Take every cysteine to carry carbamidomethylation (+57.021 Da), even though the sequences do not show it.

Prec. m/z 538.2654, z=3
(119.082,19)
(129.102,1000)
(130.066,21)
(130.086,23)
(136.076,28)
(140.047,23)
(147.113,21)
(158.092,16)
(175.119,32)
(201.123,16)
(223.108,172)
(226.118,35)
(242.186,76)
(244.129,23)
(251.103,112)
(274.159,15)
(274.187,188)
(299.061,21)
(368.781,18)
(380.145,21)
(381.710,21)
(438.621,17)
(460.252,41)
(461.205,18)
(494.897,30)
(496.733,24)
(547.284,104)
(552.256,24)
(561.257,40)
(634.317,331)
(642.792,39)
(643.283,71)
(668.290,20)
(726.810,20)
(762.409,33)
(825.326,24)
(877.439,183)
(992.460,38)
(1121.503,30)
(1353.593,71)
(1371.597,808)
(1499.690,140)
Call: LKSYEDDKSSGEVR
Est. probability: 0.99
Lower-ranked matches: n/a
Mods: none | Elemental formula: C67H109N19O27 | Mass error: +0.2 ppm | Share of listed intensity explained: 65% | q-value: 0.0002
Assignments: 175.12 y1, 274.19 y2, 460.25 y4, 547.28 y5, 634.32 y6, 762.41 y7, 381.71 y7^2+, 877.44 y8, 992.46 y9, 496.73 y9^2+, 1121.50 y10, 561.26 y10^2+, 642.79 y11^2+, 1371.60 y12, 1499.69 y13, 242.19 b2, 158.09 y1-NH3, 552.26 y10-H2O^2+, 1353.59 y12-H2O, 223.11 int SY-CO, 244.13 int DK, 251.10 int SY, 380.15 int SYE, 136.08 immonium Y

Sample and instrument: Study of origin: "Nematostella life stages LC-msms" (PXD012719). Origin (species): Nematostella vectensis. Proteolytic enzyme: trypsin. The instrument was Q Exactive. Peaks come from MaxQuant's processed lists, in which most multiply charged fragments are given as 1+.